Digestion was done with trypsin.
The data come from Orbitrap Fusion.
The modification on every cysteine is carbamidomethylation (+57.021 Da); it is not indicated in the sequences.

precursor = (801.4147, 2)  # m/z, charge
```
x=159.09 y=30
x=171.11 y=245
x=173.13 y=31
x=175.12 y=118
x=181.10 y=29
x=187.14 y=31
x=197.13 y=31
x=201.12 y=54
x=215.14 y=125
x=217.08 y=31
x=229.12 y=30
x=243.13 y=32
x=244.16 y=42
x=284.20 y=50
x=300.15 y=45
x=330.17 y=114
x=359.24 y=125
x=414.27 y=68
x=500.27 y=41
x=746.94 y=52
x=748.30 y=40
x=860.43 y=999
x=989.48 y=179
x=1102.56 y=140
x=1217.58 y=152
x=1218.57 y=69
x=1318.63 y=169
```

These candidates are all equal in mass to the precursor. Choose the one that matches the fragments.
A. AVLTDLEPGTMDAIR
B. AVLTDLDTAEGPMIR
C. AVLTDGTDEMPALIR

Choice A, AVLTDLEPGTMDAIR.

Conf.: secure
Fragment matches:
171.11 b2
175.12 y1
187.14 int LT-CO
197.13 int LT-H2O
201.12 int DL-CO
215.14 int LT
217.08 int TD
229.12 int DL
243.13 int LE
284.20 b3
300.15 int DAI
330.17 int LTD
359.24 y3
500.27 b5
860.43 y8
989.48 y9
1102.56 y10
1217.58 y11
1318.63 y12